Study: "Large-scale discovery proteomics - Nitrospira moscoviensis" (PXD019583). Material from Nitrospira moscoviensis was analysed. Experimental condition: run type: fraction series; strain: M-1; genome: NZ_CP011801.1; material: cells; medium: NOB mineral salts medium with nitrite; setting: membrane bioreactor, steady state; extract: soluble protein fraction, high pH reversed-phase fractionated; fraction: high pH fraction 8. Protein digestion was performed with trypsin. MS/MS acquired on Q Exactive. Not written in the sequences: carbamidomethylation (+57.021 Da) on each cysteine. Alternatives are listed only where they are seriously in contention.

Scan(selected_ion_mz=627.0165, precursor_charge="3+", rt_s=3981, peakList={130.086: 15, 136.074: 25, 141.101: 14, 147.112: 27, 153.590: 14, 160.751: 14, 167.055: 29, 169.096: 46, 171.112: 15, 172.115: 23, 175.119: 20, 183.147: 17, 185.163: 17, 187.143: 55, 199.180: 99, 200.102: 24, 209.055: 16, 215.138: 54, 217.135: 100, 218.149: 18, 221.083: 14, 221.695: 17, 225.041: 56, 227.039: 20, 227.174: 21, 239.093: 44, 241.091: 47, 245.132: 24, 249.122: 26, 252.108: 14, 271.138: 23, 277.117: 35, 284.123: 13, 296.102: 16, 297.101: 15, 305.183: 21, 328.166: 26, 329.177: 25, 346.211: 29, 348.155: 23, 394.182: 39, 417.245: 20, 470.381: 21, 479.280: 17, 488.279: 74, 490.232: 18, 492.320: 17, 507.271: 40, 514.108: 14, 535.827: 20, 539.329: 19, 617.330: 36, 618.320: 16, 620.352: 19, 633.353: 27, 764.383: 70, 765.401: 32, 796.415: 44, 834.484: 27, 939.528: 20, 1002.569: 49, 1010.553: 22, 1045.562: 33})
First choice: LLAANHLTPAIFEAAQAK
Posterior probability: 99%
Modifications: none; Molecular formula: C86H139N23O24; Calculated monoisotopic mass: 1878.0363 Da; Precursor mass error: -4.6 ppm; Bond coverage: 11 of 17; From protein: Putative Peptidyl-prolyl cis-trans isomerase D (NITMOv2_0866, A0A0K2G8J9); Location: 135-152; Protein's organism: Nitrospira moscoviensis; Precursor neutral mass: 1878.028 Da; Residues whose order the peaks leave open: A3-H6, L7-T8, P9-A10
Fragment matches: 199.180 -> a(2); 488.279 -> y(5); 764.383 -> y(7); 1002.569 -> b(10); 394.182 -> int(AANH); 617.330 -> y(6); 1045.562 -> y(10); 346.211 -> y(3); 147.112 -> y(1); 834.484 -> b(8); 329.177 -> y(3)-NH3; 271.138 -> int(AAQ); 348.155 -> int(FEA); 227.174 -> b(2); 417.245 -> y(4); 620.352 -> b(6); 218.149 -> y(2); 130.086 -> y(1)-NH3
Probable co-eluting peptide: MLTIYNTLTGK/2 at m/z 627.84, with 245.132 -> b(2); 305.183 -> y(3); 633.353 -> y(6); 796.415 -> y(7); 1010.553 -> y(9)